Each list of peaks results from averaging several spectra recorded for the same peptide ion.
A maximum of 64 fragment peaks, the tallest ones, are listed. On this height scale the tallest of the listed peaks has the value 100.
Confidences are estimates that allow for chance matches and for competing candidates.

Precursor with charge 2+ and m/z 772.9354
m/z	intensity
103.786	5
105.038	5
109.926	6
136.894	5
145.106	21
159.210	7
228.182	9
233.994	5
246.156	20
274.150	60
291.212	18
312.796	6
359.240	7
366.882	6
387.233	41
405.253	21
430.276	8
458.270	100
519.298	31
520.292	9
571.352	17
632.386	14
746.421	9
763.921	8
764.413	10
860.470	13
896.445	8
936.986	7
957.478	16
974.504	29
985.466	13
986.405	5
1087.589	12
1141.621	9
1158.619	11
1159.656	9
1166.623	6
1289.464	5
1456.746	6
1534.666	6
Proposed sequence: [iTRAQ4plex]-EIAINNNINNK[iTRAQ4plex]
Confidence in the match: 99%
Calculated monoisotopic mass: 1543.8562 Da; Cleavages seen: 10 of 10; Order not fixed by the main ion series: none
Fragment matches: 458.270 = b3, 274.150 = b1, 387.233 = b2, 519.298 = y3, 974.504 = y7, 405.253 = y2, 145.106 = intact tag, 246.156 = a1, 291.212 = y1, 571.352 = b4, 957.478 = y7-NH3, 632.386 = y4, 860.470 = y6, 1087.589 = y8, 1158.619 = y9, 764.413 = parent-NH3++, 746.421 = y5, 763.921 = parent-H2O++, 430.276 = a3, 896.445 = b7-NH3, 359.240 = a2

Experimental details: In terms of species, the sample is from Plasmodium falciparum. These are HCD spectra.